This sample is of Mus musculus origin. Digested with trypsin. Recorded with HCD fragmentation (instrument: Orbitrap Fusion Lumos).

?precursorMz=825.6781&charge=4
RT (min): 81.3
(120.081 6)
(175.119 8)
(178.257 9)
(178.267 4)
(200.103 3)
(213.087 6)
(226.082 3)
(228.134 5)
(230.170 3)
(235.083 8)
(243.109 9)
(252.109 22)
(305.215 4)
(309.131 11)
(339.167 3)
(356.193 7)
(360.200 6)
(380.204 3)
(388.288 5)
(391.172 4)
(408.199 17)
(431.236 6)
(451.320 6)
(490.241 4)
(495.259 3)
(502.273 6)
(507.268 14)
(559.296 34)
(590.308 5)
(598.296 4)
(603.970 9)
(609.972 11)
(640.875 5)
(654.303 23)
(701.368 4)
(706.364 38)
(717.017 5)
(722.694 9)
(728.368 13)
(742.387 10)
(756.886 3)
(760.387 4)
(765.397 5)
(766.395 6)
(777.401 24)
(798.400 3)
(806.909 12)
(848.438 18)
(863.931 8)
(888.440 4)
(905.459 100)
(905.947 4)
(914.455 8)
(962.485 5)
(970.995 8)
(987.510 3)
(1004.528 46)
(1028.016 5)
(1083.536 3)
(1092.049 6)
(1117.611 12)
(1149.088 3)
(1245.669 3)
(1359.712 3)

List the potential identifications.
NHGVVM[+15.9949]PDANK[+304.2071]ENTLNQLVGAAFGAAGQR [0.99]

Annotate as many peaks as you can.
y1 at 175.12, y3 at 360.20, y4 at 431.24, y5 at 502.27, y6 at 559.30, y7 at 706.36, y8 at 777.40, y9 at 848.44, y10 at 905.46, y11 at 1004.53, y12 at 1117.61, y13 at 1245.67, y14 at 1359.71, b2 at 252.11, b3 at 309.13, b4 at 408.20, b5 at 507.27, b6 at 654.30, b11 2+ at 742.39, b11 3+ at 495.26, b12 2+ at 806.91, b13 2+ at 863.93, b14 2+ at 914.46, b14 3+ at 609.97, b15 2+ at 971.00, b16 2+ at 1028.02, b17 2+ at 1092.05, b17 3+ at 728.37, y10-NH3 at 888.44, y11-NH3 at 987.51, b2-NH3 at 235.08, b4-NH3 at 391.17, b5-NH3 at 490.24, b6-CH4SO at 590.31, b12-NH3 2+ at 798.40, b14-NH3 2+ at 905.95, b15-NH3 2+ at 962.49, b17-NH3 2+ at 1083.54, a4 at 380.20, int. GAA at 200.10, int. PD at 213.09, int. LN at 228.13, int. NQ at 243.11, int. LNQ at 356.19, imm F at 120.08, cleaved tag at 305.22